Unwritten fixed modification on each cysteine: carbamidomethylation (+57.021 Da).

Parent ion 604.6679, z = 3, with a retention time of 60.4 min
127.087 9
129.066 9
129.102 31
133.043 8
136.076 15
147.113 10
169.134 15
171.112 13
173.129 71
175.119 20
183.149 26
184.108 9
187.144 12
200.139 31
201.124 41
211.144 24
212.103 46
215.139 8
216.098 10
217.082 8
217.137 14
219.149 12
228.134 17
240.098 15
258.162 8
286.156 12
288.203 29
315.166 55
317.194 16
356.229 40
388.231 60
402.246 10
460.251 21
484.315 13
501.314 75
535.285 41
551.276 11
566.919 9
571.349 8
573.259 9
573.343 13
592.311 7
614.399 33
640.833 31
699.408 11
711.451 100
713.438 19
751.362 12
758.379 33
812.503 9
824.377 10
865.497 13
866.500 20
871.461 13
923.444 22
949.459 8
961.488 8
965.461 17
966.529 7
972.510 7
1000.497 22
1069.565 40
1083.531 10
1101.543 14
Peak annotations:
| m/z | ion |
|---|---|
| 175.119 | y(1) +R |
| 317.194 | y(3) +AA |
| 388.231 | y(4) +A |
| 501.314 | y(5) +I |
| 614.399 | y(6) +L |
| 711.451 | y(7) +P |
| 356.229 | y(7)(2+) |
| 812.503 | y(8) +T |
| 484.315 | b(4) |
| 571.349 | b(5) +S |
| 699.408 | b(6) +Q |
| 1000.497 | b(9) +EGD |
| 1101.543 | b(10) +T |
| 551.276 | b(10)(2+) |
| 1083.531 | b(10)-18 |
Ranking:
1) KIELSQEGDTPLIAAAR | 99%
Mods: none | Formula: C78H134N22O27 | Matched intensity: 32% | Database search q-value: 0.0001 | Protein: Kinase, NEK (GL50803_0016824, A8BFX3) | Taxon: Giardia intestinalis | Observed mass: 1810.982 Da | Residues the ladder does not order: K1-L4, E7-D9

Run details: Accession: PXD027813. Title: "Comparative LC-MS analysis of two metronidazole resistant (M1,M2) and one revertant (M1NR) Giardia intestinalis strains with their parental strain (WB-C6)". Sample species: Giardia lamblia ATCC 50803. Sample details: material: trophozoite cells; medium: TYI-S-33; strain: WB-C6; genotype: parental, metronidazole sensitive. Proteins were proteolysed with trypsin. The spectra come from Q Exactive Plus, and fragmentation was by HCD.